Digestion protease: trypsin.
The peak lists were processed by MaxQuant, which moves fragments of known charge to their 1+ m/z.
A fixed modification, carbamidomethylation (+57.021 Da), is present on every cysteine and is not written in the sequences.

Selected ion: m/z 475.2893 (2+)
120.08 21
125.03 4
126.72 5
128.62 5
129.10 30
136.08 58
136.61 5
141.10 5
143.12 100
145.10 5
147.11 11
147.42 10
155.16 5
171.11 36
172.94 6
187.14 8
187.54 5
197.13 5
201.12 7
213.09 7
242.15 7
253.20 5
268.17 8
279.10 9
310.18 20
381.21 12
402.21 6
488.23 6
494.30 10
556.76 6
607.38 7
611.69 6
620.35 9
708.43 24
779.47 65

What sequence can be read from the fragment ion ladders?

Charge 2+ and m/z 475.2893 put the neutral mass of the precursor at 948.564 Da.

Starting from water plus a proton (19.018), the y series reads from the C-terminus:
y1 147.11: +128.09 = K
y2 310.18: +163.07 = Y
y3 381.21: +71.03 = A
y4 494.30: +113.09 = L/I
y5 607.38: +113.08 = L/I
y6 708.43: +101.05 = T
y7 779.47: +71.04 = A
From: last y ion; to: whole peptide (MH+); difference: 170.10 = possibly A + V, or G + L/I

b ladder (N-terminus first), start = proton (1.007):
b2 171.11: +170.10 = possibly A + V, or G + L/I
b3 242.15: +71.04 = A

These steps get as far as [170.10]ATLLAYK, leaving the gaps open. L is written for L/I.

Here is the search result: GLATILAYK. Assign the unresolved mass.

The gap of 170.10 is GL, calculated 170.106.
The peptide's calculated mass is 948.564 Da.

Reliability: secure
Assigned peaks: 147.11 y1, 310.18 y2, 381.21 y3, 494.30 y4, 607.38 y5, 708.43 y6, 779.47 y7, 171.11 b2, 242.15 b3, 129.10 y1-H2O, 143.12 a2, 136.08 Imm-Y